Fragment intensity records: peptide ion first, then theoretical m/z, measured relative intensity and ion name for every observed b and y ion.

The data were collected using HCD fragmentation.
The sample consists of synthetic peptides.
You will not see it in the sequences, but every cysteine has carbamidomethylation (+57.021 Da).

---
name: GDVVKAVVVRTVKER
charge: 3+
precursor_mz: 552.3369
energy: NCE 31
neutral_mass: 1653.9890
peaks:
  - [173.056, 30, "b(2)"]
  - [175.119, 100, "y(1)"]
  - [272.124, 340, "b(3)"]
  - [371.193, 60, "b(4)"]
  - [444.275, 10, "y(7)²⁺"]
  - [493.809, 50, "y(8)²⁺"]
  - [512.319, 20, "b(10)²⁺"]
  - [543.343, 170, "y(9)²⁺"]
  - [578.862, 759, "y(10)²⁺"]
  - [632.373, 20, "y(5)"]
  - [642.909, 999, "y(11)²⁺"]
  - [692.443, 480, "y(12)²⁺"]
  - [740.946, 20, "b(14)²⁺"]
  - [741.978, 70, "y(13)²⁺"]

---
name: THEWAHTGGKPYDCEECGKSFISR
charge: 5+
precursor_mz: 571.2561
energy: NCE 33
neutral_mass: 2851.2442
peaks:
  - [175.119, 140, "y(1)"]
  - [239.114, 599, "b(2)"]
  - [262.151, 170, "y(2)"]
  - [368.156, 190, "b(3)"]
  - [369.219, 30, "y(6)²⁺"]
  - [375.235, 290, "y(3)"]
  - [381.670, 140, "b(6)²⁺"]
  - [397.730, 30, "y(7)²⁺"]
  - [432.193, 40, "b(7)²⁺"]
  - [477.745, 140, "y(8)²⁺"]
  - [489.215, 30, "b(9)²⁺"]
  - [494.225, 50, "b(13)³⁺"]
  - [522.303, 350, "y(4)"]
  - [542.266, 70, "y(9)²⁺"]
  - [553.262, 100, "b(10)²⁺"]
  - [554.236, 90, "b(4)"]
  - [583.252, 190, "y(14)³⁺"]
  - [590.583, 50, "b(15)³⁺"]
  - [606.788, 70, "y(10)²⁺"]
  - [609.336, 999, "y(5)"]
  - [625.273, 240, "b(5)"]
  - [625.950, 20, "y(15)³⁺"]
  - [633.597, 40, "b(16)³⁺"]
  - [663.965, 80, "y(17)³⁺"]
  - [683.320, 30, "b(12)²⁺"]
  - [686.803, 220, "y(11)²⁺"]
  - [697.647, 170, "y(18)³⁺"]
  - [743.333, 50, "y(19)³⁺"]
  - [744.316, 220, "y(12)²⁺"]
  - [762.332, 40, "b(6)"]
  - [794.452, 160, "y(7)"]
  - [820.849, 20, "b(14)²⁺"]
  - [825.848, 120, "y(13)²⁺"]
  - [874.374, 350, "y(14)²⁺"]
  - [885.370, 10, "b(15)²⁺"]
  - [949.892, 30, "b(16)²⁺"]
  - [954.483, 100, "y(8)"]
  - [995.443, 20, "y(17)²⁺"]
  - [1045.967, 20, "y(18)²⁺"]
  - [1083.525, 50, "y(9)"]
  - [1212.568, 30, "y(10)"]
  - [1372.598, 20, "y(11)"]

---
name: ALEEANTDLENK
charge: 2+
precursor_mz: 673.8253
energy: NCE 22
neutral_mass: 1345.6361
peaks:
  - [147.113, 98, "y(1)"]
  - [185.128, 999, "b(2)"]
  - [261.156, 366, "y(2)"]
  - [314.171, 478, "b(3)"]
  - [390.198, 295, "y(3)"]
  - [443.214, 394, "b(4)"]
  - [452.722, 28, "y(8)²⁺"]
  - [503.282, 183, "y(4)"]
  - [514.251, 380, "b(5)"]
  - [517.243, 28, "y(9)²⁺"]
  - [581.765, 957, "y(10)²⁺"]
  - [618.309, 267, "y(5)"]
  - [628.294, 127, "b(6)"]
  - [638.307, 253, "y(11)²⁺"]
  - [719.357, 352, "y(6)"]
  - [729.341, 98, "b(7)"]
  - [833.400, 746, "y(7)"]
  - [844.368, 84, "b(8)"]
  - [904.437, 760, "y(8)"]
  - [957.452, 98, "b(9)"]
  - [1033.480, 746, "y(9)"]
  - [1086.495, 113, "b(10)"]
  - [1162.522, 816, "y(10)"]
  - [1200.538, 42, "b(11)"]

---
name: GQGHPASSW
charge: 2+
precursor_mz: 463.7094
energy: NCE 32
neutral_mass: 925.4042
peaks:
  - [186.087, 190, "b(2)"]
  - [205.097, 999, "y(1)"]
  - [243.109, 30, "b(3)"]
  - [292.129, 400, "y(2)"]
  - [379.161, 40, "y(3)"]
  - [380.168, 659, "b(4)"]
  - [477.220, 50, "b(5)"]
  - [547.251, 350, "y(5)"]
  - [548.258, 260, "b(6)"]
  - [635.290, 250, "b(7)"]
  - [722.322, 380, "b(8)"]
  - [741.331, 130, "y(7)"]

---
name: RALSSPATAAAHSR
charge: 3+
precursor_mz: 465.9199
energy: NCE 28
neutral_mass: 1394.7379
peaks:
  - [175.119, 50, "y(1)"]
  - [200.109, 90, "y(3)²⁺"]
  - [235.627, 110, "y(4)²⁺"]
  - [262.151, 120, "y(2)"]
  - [271.146, 220, "y(5)²⁺"]
  - [306.664, 340, "y(6)²⁺"]
  - [341.230, 30, "b(3)"]
  - [342.195, 110, "b(7)²⁺"]
  - [357.188, 320, "y(7)²⁺"]
  - [392.719, 260, "b(8)²⁺"]
  - [399.210, 360, "y(3)"]
  - [428.238, 100, "b(9)²⁺"]
  - [441.233, 170, "y(9)²⁺"]
  - [463.756, 80, "b(10)²⁺"]
  - [470.247, 639, "y(4)"]
  - [484.749, 20, "y(10)²⁺"]
  - [499.275, 20, "b(11)²⁺"]
  - [515.294, 949, "b(5)"]
  - [541.284, 999, "y(5)"]
  - [567.804, 20, "b(12)²⁺"]
  - [611.320, 20, "b(13)²⁺"]
  - [612.321, 689, "y(6)"]
  - [620.326, 20, "y(13)²⁺"]
  - [683.383, 709, "b(7)"]
  - [713.369, 599, "y(7)"]
  - [784.406, 350, "y(8)"]
  - [855.468, 120, "b(9)"]
  - [881.459, 20, "y(9)"]
  - [926.505, 60, "b(10)"]
  - [997.543, 50, "b(11)"]

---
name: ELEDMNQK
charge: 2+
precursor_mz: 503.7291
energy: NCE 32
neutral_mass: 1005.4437
peaks:
  - [147.113, 200, "y(1)"]
  - [243.134, 210, "b(2)"]
  - [260.631, 20, "y(4)²⁺"]
  - [275.171, 200, "y(2)"]
  - [382.666, 30, "y(6)²⁺"]
  - [389.214, 480, "y(3)"]
  - [439.208, 50, "y(7)²⁺"]
  - [520.255, 549, "y(4)"]
  - [635.282, 999, "y(5)"]
  - [764.324, 989, "y(6)"]
  - [877.408, 60, "y(7)"]